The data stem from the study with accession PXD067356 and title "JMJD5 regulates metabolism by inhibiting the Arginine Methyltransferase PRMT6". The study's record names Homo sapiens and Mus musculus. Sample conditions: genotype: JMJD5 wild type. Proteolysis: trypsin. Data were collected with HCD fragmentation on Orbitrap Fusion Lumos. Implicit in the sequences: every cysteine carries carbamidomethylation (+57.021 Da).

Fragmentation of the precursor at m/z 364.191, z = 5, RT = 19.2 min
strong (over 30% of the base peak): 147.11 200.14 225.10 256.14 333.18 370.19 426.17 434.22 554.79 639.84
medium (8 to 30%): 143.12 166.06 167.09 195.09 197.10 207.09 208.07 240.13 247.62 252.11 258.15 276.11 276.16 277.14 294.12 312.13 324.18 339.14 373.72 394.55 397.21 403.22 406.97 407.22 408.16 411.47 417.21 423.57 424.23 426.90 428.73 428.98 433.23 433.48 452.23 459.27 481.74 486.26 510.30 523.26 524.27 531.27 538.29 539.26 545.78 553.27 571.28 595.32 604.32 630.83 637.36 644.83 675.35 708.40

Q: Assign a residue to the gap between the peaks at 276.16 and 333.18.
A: The residue mass of glycine (G) is 57.02, which matches the gap of 57.02.

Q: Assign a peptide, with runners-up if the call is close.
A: SSHNLAVHRMIHTGEK
Confidence: 98%
Alternatives: none

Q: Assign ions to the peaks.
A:
y1: 147.11
y3 2+: 167.09
internal-SH-CO: 197.10
internal-SH-H2O: 207.09
internal-SH: 225.10
internal-HN: 252.11
y2-H2O: 258.15
y2: 276.16
y5-H2O 2+: 277.14
b3-H2O: 294.12
b3: 312.13
y3: 333.18
internal-SHN: 339.14
y9 3+: 370.19
y10 3+: 403.22
b4-H2O: 408.16
b4: 426.17
y11 3+: 426.90
y4: 434.22
internal-SHNL: 452.23
y8 2+: 486.26
internal-VHRM: 524.27
internal-HRMI: 538.29
b5: 539.26
y9-H2O 2+: 545.78
y5-H2O: 553.27
y9 2+: 554.79
y5: 571.28
y10-H2O 2+: 595.32
y10 2+: 604.32
y11-H2O 2+: 630.83
y11 2+: 639.84